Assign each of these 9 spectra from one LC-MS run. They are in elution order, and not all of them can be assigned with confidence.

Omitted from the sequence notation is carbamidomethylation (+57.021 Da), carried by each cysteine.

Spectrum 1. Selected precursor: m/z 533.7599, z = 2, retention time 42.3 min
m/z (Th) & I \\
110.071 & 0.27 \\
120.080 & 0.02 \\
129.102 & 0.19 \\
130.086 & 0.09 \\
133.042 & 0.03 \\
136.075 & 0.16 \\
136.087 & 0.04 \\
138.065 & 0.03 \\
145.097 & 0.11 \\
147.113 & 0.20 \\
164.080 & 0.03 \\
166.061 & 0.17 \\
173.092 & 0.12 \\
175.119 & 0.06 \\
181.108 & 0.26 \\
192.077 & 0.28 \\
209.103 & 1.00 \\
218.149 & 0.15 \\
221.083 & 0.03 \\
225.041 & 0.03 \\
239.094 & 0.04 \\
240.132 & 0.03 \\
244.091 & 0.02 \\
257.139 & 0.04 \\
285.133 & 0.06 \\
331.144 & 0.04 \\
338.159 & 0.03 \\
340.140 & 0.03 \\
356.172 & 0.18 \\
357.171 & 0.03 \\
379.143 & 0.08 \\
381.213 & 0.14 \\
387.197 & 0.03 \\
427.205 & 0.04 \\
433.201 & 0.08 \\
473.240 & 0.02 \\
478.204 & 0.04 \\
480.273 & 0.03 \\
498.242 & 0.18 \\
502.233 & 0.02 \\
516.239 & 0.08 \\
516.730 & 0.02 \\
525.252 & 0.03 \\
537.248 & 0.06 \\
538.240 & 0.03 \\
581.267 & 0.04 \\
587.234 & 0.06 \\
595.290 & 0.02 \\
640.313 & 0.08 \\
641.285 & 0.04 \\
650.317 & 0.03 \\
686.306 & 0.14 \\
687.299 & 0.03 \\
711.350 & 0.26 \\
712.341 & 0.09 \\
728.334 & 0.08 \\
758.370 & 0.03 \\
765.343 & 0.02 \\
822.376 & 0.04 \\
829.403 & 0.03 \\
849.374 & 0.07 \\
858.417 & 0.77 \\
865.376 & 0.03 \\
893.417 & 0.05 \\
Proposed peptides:
#1 AHFACVYAK (strong, 90%)
Mods: only the fixed ones | Explained intensity: 69% | Bonds covered: 8 of 8 | Observed mass: 1065.505 Da | Order taken from the database: none
Marked peaks:
209.10 → b2
858.42 → y7
110.07 → immonium H
181.11 → a2
711.35 → y6
147.11 → y1
129.10 → y1-H2O
356.17 → b3
498.24 → y8++
136.08 → immonium Y
218.15 → y2
381.21 → y3
686.31 → b6
130.09 → y1-NH3
379.14 → internal-FAC
640.31 → y5
849.37 → b7
285.13 → internal-HF
587.23 → b5
331.14 → internal-ACV
257.14 → internal-HF-CO
427.21 → b4
338.16 → b3-H2O
133.04 → immonium C(cam)
525.25 → parent-NH3++
120.08 → immonium F

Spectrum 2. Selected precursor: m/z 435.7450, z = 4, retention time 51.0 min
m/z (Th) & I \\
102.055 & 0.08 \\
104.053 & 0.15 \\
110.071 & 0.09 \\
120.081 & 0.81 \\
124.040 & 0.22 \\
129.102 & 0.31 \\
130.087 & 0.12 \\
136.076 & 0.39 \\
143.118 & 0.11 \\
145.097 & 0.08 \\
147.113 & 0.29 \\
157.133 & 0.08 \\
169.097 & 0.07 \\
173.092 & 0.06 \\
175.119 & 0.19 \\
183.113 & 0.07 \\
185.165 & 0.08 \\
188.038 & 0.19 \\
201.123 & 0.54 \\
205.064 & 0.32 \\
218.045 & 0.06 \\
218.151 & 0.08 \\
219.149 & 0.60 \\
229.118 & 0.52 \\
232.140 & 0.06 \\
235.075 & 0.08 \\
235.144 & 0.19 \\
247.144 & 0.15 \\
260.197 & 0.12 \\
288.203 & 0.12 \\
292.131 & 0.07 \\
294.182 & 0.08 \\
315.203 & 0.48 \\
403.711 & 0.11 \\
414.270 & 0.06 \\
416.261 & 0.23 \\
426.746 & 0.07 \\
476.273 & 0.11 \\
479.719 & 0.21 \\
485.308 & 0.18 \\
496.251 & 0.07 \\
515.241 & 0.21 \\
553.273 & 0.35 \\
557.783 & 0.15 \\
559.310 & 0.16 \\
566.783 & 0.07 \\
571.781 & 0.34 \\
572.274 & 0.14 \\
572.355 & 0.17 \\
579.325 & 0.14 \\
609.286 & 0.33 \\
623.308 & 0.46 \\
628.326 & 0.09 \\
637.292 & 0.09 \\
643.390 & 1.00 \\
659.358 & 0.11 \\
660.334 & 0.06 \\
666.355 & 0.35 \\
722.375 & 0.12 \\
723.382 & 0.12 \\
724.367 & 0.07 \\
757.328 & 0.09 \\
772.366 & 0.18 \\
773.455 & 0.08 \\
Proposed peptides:
#1 RTEQDRGDALIAVPAK (strong, 90%)
Mods: none | Explained intensity: 23% | Bonds covered: 8 of 15 | Observed mass: 1738.951 Da | Order taken from the database: R1-D8
Marked peaks:
201.12 → y2-NH3
315.20 → y3
571.78 → b10++
129.10 → y1-H2O
147.11 → y1
479.72 → b8++
515.24 → b9++
485.31 → y5
130.09 → y1-NH3
628.33 → b11++
218.15 → y2
102.06 → immonium E
414.27 → y4

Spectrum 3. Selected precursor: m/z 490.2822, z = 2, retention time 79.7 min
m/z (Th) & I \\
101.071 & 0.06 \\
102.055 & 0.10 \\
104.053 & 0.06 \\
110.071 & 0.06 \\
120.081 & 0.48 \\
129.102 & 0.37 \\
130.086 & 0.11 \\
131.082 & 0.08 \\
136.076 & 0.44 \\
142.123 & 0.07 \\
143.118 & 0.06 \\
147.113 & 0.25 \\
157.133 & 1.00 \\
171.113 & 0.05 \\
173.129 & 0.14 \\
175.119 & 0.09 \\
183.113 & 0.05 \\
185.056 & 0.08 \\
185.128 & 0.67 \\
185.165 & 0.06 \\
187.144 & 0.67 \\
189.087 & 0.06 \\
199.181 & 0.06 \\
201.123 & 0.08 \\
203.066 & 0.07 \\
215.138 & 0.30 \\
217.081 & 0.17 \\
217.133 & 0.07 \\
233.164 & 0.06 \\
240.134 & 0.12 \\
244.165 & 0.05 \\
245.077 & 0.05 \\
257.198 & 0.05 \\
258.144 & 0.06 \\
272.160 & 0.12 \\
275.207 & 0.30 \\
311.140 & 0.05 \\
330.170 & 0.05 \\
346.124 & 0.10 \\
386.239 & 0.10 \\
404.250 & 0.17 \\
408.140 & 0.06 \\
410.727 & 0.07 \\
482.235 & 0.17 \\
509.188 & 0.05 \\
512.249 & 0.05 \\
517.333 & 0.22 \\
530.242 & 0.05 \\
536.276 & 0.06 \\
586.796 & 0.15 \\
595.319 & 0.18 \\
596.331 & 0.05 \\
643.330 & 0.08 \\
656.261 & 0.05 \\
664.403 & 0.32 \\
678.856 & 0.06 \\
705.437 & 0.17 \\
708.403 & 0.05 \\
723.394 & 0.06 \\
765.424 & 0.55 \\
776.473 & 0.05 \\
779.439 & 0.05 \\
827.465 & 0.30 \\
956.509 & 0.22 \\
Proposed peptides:
#1 TLGLLGSYR (strong, 85%)
#2 something unlisted (very weak, 15%)
Mods: none | Explained intensity: 28% | Bonds covered: 5 of 8 | Observed mass: 978.550 Da | Order taken from the database: T1-L2, G6-Y8
Marked peaks:
187.14 → a2
765.42 → y7
136.08 → immonium Y
215.14 → b2
595.32 → y5
482.24 → y4
240.13 → internal-LGS-H2O
272.16 → b3
175.12 → y1
258.14 → internal-LGS
708.40 → y6
244.17 → a3
Another precursor seems to contribute: IALTDEYFIEKK [z=3] - y1 147.11, b2 185.13, y2 275.21, y3 404.25, y4 517.33, b6 643.33, y5 664.40, y6 827.47, y7 956.51

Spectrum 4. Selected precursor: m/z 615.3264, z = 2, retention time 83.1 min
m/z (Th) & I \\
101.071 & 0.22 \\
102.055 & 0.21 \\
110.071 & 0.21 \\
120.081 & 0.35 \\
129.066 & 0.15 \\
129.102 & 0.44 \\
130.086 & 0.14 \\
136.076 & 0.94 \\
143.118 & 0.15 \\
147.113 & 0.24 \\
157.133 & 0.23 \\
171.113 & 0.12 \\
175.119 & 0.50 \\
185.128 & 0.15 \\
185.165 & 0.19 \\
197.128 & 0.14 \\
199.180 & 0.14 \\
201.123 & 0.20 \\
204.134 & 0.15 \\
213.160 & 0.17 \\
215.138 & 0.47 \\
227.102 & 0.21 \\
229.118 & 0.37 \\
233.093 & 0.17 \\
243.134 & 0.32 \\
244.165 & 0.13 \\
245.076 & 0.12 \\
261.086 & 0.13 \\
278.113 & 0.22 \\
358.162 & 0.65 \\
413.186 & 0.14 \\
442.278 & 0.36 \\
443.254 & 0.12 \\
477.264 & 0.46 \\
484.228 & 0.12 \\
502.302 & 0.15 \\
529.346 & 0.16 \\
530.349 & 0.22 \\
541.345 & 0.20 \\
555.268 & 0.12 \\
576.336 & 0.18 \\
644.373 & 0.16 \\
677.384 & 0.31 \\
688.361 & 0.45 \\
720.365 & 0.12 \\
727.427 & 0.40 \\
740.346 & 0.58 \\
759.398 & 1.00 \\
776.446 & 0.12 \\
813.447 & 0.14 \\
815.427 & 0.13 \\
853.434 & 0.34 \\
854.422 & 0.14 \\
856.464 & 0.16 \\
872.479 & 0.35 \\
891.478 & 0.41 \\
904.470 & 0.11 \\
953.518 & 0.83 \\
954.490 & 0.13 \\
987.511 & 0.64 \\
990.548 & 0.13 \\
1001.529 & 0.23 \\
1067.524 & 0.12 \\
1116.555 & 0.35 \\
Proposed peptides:
#1 IDEIAGEVLDR (strong, 85%)
#2 IEDIDAALVDR (very weak, 5%)
Another sequence also explains some of the peaks.
Mods: none | Explained intensity: 26% | Bonds covered: 7 of 10 | Observed mass: 1228.638 Da | Order taken from the database: G6-E7, V8-D10
Marked peaks (top candidate):
759.40 → y7
358.16 → b3
175.12 → y1
688.36 → y6
229.12 → b2
872.48 → y8
1116.56 → y10
1001.53 → y9
102.06 → immonium E
201.12 → a2
502.30 → y4
Another precursor seems to contribute: AGHFAAGQLVDVTGTTIGK [z=3] - b2 129.07, y1 147.11, y2 204.13, b5 484.23, b6 555.27, y6 576.34, y7 677.38, b8 740.35, b9 853.43, y9 891.48, y10 990.55, b11 1067.52

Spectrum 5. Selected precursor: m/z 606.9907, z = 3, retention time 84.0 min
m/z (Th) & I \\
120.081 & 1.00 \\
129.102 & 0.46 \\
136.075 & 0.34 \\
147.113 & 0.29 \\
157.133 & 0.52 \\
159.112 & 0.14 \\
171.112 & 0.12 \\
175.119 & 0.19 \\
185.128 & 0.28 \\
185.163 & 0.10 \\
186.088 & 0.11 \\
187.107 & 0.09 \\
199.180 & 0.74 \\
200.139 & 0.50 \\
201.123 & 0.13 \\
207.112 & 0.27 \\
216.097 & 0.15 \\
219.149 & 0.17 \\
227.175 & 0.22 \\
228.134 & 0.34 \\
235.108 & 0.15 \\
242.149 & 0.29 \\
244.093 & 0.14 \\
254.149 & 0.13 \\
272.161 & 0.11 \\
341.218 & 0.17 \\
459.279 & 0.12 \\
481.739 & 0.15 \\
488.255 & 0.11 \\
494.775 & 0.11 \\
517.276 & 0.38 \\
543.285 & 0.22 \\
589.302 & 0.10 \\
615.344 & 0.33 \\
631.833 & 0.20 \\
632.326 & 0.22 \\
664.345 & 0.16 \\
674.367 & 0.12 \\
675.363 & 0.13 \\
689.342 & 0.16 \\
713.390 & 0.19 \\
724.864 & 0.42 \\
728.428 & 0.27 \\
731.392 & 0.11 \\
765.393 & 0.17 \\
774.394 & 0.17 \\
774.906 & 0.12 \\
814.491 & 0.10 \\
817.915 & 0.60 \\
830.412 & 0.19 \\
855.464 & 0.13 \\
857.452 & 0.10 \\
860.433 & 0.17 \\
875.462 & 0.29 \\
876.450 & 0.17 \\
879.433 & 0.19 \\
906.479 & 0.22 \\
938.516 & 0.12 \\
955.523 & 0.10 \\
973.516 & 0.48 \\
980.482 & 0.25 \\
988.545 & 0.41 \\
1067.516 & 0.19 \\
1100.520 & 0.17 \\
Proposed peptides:
#1 ALSVADYLGGQGIDQRR (strong, 90%)
Mods: none | Explained intensity: 25% | Bonds covered: 7 of 16 | Observed mass: 1817.950 Da | Order taken from the database: A1-L2, Y7-D14, Q15-R16
Marked peaks:
817.92 → y15++
157.13 → a2
724.86 → y13++
136.08 → immonium Y
228.13 → internal-LGG
185.13 → b2
631.83 → y11++
175.12 → y1
774.39 → y14++
765.39 → y14-H2O++
689.34 → y12++
254.15 → b3-H2O
459.28 → y3
272.16 → b3
Another precursor seems to contribute: FSTNTFPSWK [z=2] - y1 147.11, b2 235.11, y4 517.28, y5 664.35, y7 879.43, y8 980.48, y9 1067.52

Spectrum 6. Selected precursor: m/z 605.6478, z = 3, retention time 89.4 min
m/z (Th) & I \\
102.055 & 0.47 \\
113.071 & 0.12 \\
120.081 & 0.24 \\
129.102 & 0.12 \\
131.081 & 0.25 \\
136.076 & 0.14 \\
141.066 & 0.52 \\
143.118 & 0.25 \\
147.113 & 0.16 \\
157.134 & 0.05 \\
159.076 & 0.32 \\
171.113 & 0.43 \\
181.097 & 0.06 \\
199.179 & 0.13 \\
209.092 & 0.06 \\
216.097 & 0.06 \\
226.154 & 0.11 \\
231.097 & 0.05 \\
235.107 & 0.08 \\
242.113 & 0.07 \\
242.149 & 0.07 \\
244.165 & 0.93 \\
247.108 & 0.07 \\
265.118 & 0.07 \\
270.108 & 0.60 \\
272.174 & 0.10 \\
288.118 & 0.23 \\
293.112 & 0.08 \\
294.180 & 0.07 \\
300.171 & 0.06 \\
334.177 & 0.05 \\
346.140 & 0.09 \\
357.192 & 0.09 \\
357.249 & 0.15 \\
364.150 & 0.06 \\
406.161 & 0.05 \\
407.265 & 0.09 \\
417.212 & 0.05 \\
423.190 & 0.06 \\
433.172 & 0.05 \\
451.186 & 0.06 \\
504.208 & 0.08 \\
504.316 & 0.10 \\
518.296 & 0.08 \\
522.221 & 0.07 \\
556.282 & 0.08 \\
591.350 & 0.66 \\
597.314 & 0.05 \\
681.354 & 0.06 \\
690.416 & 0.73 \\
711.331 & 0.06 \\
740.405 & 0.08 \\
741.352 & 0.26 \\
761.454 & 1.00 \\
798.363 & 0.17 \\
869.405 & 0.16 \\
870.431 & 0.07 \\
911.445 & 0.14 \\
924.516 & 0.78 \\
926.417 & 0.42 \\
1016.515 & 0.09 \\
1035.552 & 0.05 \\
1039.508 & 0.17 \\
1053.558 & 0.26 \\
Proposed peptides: no confident match
Observed mass: 1813.922 Da
A peptide near this m/z would explain some peaks: GTEYAVSFLPK [z=2] - y1 147.11, b2 159.08, y2 244.17, b3 288.12, y3 357.25, y4 504.32, b5 522.22, y5 591.35, y6 690.42, y7 761.45, y8 924.52, y9 1053.56

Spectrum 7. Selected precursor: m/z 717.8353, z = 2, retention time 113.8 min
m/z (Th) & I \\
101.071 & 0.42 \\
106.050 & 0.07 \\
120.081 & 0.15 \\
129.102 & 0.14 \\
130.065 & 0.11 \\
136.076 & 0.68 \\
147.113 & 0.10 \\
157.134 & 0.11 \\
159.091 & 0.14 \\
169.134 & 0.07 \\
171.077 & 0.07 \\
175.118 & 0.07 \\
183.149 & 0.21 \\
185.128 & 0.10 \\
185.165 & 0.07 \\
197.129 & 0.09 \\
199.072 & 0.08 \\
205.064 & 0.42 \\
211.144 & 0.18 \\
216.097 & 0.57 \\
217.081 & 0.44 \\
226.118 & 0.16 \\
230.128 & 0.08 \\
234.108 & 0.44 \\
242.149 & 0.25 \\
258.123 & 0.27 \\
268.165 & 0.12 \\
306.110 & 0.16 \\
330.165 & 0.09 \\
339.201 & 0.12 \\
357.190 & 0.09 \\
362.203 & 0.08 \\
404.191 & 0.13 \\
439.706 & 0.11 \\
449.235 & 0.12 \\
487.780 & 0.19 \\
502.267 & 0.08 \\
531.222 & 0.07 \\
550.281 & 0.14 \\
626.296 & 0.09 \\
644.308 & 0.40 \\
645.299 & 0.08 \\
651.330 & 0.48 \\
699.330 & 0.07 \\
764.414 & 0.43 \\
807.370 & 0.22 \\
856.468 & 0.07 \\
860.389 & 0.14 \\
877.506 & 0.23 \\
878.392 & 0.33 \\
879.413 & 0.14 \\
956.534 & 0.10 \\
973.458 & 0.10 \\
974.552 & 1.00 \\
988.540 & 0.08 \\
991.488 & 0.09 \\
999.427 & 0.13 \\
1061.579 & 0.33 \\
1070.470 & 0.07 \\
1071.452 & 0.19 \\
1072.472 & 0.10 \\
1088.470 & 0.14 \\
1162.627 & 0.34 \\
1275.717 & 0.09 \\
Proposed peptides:
#1 WAVSNWGDTALQS (strong, 90%)
Mods: none | Explained intensity: 25% | Bonds covered: 5 of 12 | Observed mass: 1433.656 Da | Order taken from the database: W1-A2, S4-A10
Marked peaks:
216.10 → y2-H2O
234.11 → y2
217.08 → y2-NH3
101.07 → immonium Q
258.12 → b2
1071.45 → b10-NH3
1088.47 → b10
159.09 → immonium W
999.43 → b9-H2O
330.17 → y3-NH3
357.19 → b3
230.13 → a2
1070.47 → b10-H2O
106.05 → y1
Another precursor seems to contribute: M(ox)GTPQLYALTSPLLTTSSGAK [z=3] - y1 147.11, b2 205.06, b3 306.11, y4 362.20, y5 449.24, b5 531.22, y6 550.28, b6 644.31, y7 651.33, y8 764.41, b7 807.37, y10 974.55, b9 991.49, y11 1061.58, y12 1162.63, y13 1275.72

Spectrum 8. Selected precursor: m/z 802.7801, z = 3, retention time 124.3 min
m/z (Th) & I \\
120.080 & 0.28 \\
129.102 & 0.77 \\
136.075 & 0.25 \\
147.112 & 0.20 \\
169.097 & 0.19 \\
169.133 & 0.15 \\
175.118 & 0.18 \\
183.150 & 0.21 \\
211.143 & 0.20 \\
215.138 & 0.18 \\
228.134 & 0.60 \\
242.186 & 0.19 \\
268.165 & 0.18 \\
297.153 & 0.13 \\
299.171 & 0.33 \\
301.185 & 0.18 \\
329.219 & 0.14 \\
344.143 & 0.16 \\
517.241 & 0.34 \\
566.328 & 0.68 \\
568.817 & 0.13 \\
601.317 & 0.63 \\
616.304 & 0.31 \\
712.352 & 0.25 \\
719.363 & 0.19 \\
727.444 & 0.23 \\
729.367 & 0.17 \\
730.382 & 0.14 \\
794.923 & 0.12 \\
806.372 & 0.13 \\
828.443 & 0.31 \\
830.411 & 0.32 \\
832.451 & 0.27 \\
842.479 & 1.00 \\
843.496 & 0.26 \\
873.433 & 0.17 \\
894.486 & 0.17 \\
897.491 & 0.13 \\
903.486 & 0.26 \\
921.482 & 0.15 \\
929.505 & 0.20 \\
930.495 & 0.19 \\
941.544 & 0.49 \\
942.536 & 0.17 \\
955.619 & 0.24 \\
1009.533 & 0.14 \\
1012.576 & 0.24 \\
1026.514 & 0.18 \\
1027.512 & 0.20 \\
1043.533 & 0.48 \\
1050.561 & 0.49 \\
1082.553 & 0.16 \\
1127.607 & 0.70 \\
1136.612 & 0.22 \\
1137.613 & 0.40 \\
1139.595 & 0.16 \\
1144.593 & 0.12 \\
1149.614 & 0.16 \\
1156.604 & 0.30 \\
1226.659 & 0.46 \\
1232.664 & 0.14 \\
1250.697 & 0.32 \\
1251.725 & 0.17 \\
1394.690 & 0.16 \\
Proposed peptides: unknown
Observed mass: 2405.318 Da
A peptide near this m/z would explain some peaks: IKSPPEEILEILNTVQPDLEK [z=3] - y1 147.11, b2 242.19, b3 329.22, y5 601.32, y7 828.44, y9 1043.53, b10 1136.61

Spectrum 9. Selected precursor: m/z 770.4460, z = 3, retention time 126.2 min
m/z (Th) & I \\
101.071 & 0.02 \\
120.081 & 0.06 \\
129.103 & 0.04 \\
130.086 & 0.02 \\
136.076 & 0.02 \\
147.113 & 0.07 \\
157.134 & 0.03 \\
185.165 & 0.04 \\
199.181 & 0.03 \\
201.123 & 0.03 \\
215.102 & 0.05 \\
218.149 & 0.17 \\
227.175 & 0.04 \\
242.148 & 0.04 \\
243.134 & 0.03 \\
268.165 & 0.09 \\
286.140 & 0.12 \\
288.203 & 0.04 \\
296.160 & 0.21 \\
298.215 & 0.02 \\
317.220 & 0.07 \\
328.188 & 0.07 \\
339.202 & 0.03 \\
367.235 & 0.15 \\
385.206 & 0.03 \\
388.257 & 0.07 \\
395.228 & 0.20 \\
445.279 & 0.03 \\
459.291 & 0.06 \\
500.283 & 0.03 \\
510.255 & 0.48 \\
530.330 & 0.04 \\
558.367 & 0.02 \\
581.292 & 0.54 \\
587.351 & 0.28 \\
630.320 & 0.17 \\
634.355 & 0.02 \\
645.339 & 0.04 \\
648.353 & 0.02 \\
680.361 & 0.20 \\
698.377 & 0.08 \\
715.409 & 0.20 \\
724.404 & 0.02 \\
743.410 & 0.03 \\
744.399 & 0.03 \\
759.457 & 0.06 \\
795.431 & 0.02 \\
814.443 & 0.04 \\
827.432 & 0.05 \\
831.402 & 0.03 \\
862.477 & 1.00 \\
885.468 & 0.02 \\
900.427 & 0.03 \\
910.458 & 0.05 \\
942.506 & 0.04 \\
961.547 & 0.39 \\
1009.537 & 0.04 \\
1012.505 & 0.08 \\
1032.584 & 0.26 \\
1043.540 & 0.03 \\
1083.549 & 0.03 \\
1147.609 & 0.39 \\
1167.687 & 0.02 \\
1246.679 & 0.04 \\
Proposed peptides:
#1 LIAFLISPAAAVVTGAAIPATGRE (moderate, 75%)
#2 something unlisted (very weak, 25%)
Observed mass: 2308.316 Da
Marked peaks:
630.32 → y6
120.08 → immonium F
942.51 → y10
814.44 → y8
227.18 → b2
445.28 → b4
1043.54 → y11
743.41 → y7
199.18 → a2
298.22 → b3
558.37 → b5
648.35 → y14-NH3++
885.47 → y9

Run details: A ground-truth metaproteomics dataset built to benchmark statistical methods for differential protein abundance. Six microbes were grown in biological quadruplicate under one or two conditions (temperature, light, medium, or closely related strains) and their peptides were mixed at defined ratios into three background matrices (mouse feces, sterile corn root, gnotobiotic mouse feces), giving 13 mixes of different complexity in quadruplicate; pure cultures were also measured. FASP (pure cultures, matrix 1) or S-Trap (matrices 2, 3) lysis and tryptic digestion, C18 desalting; peptides mixed at defined ratios; 1 µg on 75 cm C18 nanoLC, 140 min gradient, Orbitrap Exploris 480 DDA top15. Enzymatic digestion was performed using trypsin. MS/MS on Orbitrap Exploris 480, fragmentation by HCD.